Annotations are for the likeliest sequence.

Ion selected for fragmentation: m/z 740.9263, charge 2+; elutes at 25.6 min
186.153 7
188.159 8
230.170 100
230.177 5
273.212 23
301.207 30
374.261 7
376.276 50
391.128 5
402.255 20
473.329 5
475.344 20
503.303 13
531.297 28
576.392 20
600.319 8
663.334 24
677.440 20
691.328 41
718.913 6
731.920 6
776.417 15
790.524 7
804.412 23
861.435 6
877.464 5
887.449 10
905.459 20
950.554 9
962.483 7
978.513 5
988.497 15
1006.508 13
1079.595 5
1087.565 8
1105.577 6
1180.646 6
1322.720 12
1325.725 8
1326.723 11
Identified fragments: y1+ 376.276; y2+ 475.344; y3+ 576.392; y4+ 677.440; y5+ 790.524; y6+ 950.554; y7+ 1079.595; y8+ 1180.646; b1+ 301.207; b2+ 402.255; b3+ 531.297; b4+ 691.328; b5+ 804.412; b6+ 905.459; b7+ 1006.508; b8+ 1105.577; b6-H2O+ 887.449; b7-H2O+ 988.497; b8-H2O+ 1087.565; a1+ 273.212; a2+ 374.261; a3+ 503.303; a4+ 663.334; a5+ 776.417; a6+ 877.464; a7+ 978.513; parent-H2O++ 731.920; int(TEC[Carbamidomethyl]) 391.128; intact tag 230.170
Top hit: [TMT6plex]-ATEC[Carbamidomethyl]LTTVK[TMT6plex] (confident, 99%)
Modifications: a TMT 6/10/11-plex tag on the N-terminus, carbamidomethylation on C4 and a TMT 6/10/11-plex tag on K9
Formula: C58[13C]8H115N13[15N]2O20S
Matched intensity: 87%
Backbone bonds with an ion: 8 of 8
Residues whose order the peaks leave open: none

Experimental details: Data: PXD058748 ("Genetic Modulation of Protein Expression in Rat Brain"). Organism(s): Rattus norvegicus. Experimental condition: material: whole brain. Protein digestion was performed with trypsin. Tandem mass spectra were obtained on Orbitrap Fusion by means of HCD fragmentation.